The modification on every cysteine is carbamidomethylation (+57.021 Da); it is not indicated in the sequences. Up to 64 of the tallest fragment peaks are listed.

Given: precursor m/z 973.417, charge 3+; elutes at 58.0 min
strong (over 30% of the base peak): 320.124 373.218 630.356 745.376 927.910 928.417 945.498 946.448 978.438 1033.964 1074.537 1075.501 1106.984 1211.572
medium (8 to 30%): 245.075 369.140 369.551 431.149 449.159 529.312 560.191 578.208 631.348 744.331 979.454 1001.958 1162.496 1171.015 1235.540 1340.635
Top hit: FGDEEQEQTGM(ox)YFEHETVDTGVPTR (confidence 0.99)
Modifications: oxidation on M11
Formula: C124H180N32O48S
Calculated mass: 2917.2348 Da
Intensity explained: 82%
Bond coverage: 14 of 24
Source protein: Uncharacterized protein (100120669, A0A7M7G5U1)
Location: 525-549
Order taken from the database: F1-D3, E7-Q8, G10-F13, T17-V18, G21-V22, P23-R25
Identified fragments:
* 373.218 = y3
* 529.312 = y5
* 630.356 = y6
* 745.376 = y7
* 945.498 = y9
* 1074.537 = y10
* 1211.572 = y11
* 1340.635 = y12
* 927.910 = y16^2
* 978.438 = y17^2
* 1106.984 = y19^2
* 1171.015 = y20^2
* 1235.540 = y21^2
* 320.124 = b3
* 449.159 = b4
* 578.208 = b5
* 1033.964 = y18-NH3^2
* 1162.496 = y20-NH3^2
* 431.149 = b4-H2O
* 560.191 = b5-H2O
* 245.075 = internal DE
* 928.417 = y16^2 isotope

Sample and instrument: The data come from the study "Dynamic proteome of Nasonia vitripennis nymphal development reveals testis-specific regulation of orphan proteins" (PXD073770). Derived from Nasonia vitripennis. Digest: trypsin. The instrument was Q Exactive HF.